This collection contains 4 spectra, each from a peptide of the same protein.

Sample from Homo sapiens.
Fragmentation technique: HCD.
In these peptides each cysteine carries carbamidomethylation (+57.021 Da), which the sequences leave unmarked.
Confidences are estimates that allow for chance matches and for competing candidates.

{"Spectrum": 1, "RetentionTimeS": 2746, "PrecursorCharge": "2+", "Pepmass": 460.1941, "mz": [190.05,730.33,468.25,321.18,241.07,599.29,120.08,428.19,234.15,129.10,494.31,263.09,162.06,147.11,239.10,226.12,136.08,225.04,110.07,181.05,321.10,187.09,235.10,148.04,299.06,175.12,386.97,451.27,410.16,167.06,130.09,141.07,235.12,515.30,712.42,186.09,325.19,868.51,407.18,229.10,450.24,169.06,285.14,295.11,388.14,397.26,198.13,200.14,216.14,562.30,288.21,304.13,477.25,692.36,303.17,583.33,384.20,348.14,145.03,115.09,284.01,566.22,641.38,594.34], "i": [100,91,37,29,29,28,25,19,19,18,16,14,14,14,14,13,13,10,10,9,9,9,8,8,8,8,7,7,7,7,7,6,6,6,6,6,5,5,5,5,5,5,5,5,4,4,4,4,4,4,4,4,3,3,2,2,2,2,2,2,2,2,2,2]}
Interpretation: [Acetyl]-M[Oxidation]MMFSSK
Posterior probability: 0.98
Peaks accounted for: 120.08 = F immonium, 129.10 = y1-H2O, 130.09 = y1-NH3, 147.11 = y1, 162.06 = a1, 190.05 = b1, 216.14 = y2-H2O, 234.15 = y2, 235.10 = MM-CO internal, 263.09 = MM internal, 303.17 = y3-H2O, 321.10 = b2, 321.18 = y3, 388.14 = b3-CH4SO, 410.16 = MMF internal, 428.19 = prec-CH4SO++, 450.24 = y4-H2O, 468.25 = y4, 599.29 = y5, 730.33 = y6

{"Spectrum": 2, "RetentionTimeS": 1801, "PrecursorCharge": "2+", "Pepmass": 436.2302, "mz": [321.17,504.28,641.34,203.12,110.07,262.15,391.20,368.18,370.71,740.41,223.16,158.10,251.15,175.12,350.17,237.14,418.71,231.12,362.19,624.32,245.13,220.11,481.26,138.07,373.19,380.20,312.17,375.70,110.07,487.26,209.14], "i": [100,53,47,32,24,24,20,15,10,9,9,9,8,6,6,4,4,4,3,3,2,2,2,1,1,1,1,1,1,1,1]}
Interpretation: MVHIESR
Posterior probability: 0.99
Peaks accounted for: 110.07 = H immonium, 175.12 = y1, 203.12 = a2, 209.14 = VH-CO internal, 223.16 = HI-CO internal, 231.12 = b2, 237.14 = VH internal, 245.13 = y2-NH3, 251.15 = HI internal, 262.15 = y2, 312.17 = y5-H2O++, 321.17 = y5++, 350.17 = b3-H2O, 362.19 = HIE-H2O internal, 368.18 = b3, 370.71 = y6++, 373.19 = y3-H2O, 380.20 = HIE internal, 391.20 = y3, 481.26 = b4, 487.26 = y4-NH3, 504.28 = y4, 624.32 = y5-NH3, 641.34 = y5, 740.41 = y6

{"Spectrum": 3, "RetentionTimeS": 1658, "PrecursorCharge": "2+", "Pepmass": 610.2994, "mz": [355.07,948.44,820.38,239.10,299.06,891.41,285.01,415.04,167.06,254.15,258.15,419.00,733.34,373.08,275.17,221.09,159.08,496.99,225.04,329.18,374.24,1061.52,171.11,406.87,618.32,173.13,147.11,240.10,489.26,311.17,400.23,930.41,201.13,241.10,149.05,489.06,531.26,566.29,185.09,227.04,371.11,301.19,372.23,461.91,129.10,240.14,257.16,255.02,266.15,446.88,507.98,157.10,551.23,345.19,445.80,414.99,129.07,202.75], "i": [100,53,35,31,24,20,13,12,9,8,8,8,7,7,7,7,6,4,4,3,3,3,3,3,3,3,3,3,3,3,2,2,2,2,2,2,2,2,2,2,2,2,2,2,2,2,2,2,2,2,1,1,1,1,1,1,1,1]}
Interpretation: ASLGASDEDVQK
Posterior probability: 0.99
Peaks accounted for: 129.10 = y1-H2O, 147.11 = y1, 159.08 = b2, 254.15 = b3-H2O, 257.16 = y2-H2O, 258.15 = y2-NH3, 275.17 = y2, 301.19 = a4, 311.17 = b4-H2O, 329.18 = b4, 372.23 = a5, 374.24 = y3, 400.23 = b5, 531.26 = y10++, 618.32 = y5, 733.34 = y6, 820.38 = y7, 891.41 = y8, 948.44 = y9, 1061.52 = y10

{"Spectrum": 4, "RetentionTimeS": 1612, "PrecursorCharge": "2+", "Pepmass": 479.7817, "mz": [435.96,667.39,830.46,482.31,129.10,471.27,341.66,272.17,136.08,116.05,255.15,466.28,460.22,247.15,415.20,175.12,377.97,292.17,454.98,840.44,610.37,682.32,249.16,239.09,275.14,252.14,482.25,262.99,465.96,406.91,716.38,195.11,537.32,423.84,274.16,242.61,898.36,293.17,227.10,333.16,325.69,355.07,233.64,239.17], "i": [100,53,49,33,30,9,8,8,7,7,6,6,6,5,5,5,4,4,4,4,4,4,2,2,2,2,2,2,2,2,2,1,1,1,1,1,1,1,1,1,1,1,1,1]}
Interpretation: KYGQPIPR
Posterior probability: 0.99
Peaks accounted for: 136.08 = Y immonium, 175.12 = y1, 255.15 = y2-NH3, 272.17 = y2, 274.16 = b2-H2O, 275.14 = b2-NH3, 292.17 = b2, 325.69 = y6-NH3++, 460.22 = b4-NH3, 471.27 = prec-NH3++, 482.31 = y4, 610.37 = y5, 667.39 = y6, 830.46 = y7

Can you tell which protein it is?
Tryptophan 5-hydroxylase 2 (TPH2, Q8IWU9).

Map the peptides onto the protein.
MMMFSSK (5-11), MVHIESR (91-97), KYGQPIPR (202-209), ASLGASDEDVQK (342-353).

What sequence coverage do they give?
The coverage comes to 34 of 490 residues, or 7%.